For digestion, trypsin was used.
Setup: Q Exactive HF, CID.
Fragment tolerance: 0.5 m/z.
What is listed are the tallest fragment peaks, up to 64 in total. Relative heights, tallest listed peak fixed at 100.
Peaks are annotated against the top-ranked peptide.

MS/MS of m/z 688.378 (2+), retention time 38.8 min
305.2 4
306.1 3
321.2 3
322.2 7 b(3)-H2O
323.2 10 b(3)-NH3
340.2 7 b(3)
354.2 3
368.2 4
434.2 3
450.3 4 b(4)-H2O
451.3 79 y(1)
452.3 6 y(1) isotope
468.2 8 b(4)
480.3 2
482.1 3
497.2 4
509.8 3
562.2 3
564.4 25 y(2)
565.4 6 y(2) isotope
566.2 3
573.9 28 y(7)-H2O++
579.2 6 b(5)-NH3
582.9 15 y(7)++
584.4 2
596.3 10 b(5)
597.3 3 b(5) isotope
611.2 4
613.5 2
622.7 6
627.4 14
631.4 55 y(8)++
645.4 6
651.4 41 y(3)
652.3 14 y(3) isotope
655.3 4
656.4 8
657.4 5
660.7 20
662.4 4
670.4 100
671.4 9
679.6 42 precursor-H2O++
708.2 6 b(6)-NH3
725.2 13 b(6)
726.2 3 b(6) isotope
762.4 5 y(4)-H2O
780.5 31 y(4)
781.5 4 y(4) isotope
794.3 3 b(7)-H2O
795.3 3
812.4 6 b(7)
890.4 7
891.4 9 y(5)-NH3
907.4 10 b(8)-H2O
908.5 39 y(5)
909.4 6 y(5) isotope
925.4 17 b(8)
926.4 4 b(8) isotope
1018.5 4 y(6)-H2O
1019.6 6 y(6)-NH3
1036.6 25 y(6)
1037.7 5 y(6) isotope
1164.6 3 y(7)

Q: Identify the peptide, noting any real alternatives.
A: NPQQQESLK[+304.2071] (confident)

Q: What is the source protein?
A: BAG family molecular chaperone regulator 2 (BAG2, O95816), residues 103 to 111.

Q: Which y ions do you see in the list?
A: y1, y2, y3, y4, y5, y6, y7 and y8.

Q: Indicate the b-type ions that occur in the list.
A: b3, b4, b5, b6, b7 and b8.

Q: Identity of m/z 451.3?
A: The peak at m/z 451.3 is y(1): the last residue (K), charge 1+.